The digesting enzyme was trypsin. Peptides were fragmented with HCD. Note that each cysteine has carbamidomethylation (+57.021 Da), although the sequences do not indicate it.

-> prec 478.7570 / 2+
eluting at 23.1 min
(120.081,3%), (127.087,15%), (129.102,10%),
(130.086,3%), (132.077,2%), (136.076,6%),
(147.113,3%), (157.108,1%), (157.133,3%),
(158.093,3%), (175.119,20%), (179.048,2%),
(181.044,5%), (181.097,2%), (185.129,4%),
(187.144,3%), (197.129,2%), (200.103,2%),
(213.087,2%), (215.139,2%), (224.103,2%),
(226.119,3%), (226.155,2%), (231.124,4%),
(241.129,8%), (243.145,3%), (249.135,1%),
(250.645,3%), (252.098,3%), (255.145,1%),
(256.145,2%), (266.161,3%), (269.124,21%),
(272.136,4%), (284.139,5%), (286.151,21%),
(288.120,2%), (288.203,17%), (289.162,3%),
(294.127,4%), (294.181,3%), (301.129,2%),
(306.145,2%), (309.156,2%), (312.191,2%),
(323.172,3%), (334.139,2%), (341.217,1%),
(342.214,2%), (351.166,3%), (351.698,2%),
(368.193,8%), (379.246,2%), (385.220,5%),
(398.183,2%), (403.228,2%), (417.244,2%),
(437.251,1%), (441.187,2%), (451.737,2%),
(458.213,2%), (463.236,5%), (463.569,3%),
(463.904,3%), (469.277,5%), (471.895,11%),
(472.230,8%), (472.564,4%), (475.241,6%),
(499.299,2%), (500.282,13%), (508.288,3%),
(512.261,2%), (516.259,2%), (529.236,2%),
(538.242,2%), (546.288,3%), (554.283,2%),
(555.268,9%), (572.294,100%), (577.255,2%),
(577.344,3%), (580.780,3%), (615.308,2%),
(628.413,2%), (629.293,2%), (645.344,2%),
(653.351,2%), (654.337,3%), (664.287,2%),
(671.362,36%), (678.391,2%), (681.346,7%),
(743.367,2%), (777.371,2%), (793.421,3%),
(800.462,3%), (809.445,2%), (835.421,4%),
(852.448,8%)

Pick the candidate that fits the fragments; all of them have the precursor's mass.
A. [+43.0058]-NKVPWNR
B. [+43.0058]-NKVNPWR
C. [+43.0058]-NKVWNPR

Answer: A

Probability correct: 0.99
Fragment annotation: [(175.119, "y1"), (289.162, "y2"), (475.241, "y3"), (572.294, "y4"), (671.362, "y5"), (286.151, "b2"), (385.220, "b3"), (157.108, "y1-H2O"), (158.093, "y1-NH3"), (272.136, "y2-NH3"), (458.213, "y3-NH3"), (554.283, "y4-H2O"), (555.268, "y4-NH3"), (654.337, "y5-NH3"), (269.124, "b2-NH3"), (368.193, "b3-NH3"), (197.129, "internal VP"), (256.145, "internal PW-CO"), (284.139, "internal PW"), (301.129, "internal WN"), (398.183, "internal PWN")]